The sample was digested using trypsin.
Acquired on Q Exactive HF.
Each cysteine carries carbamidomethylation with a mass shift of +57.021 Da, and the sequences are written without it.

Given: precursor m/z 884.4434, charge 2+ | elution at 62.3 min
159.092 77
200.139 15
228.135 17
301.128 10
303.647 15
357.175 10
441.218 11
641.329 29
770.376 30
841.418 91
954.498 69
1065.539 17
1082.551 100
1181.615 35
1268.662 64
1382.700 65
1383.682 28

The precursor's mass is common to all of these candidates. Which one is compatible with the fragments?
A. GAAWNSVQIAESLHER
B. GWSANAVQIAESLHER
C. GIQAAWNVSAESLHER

(A)
The counts of b and y ions that match are 9 for A, 7 for B and 4 for C.

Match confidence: confident
Labelled peaks:
- 441.218: y3
- 641.329: y5
- 770.376: y6
- 841.418: y7
- 954.498: y8
- 1082.551: y9
- 1181.615: y10
- 1268.662: y11
- 1382.700: y12
- 1065.539: y9-NH3
- 200.139: int. VQ-CO
- 228.135: int. VQ
- 301.128: int. WN
- 159.092: imm(W)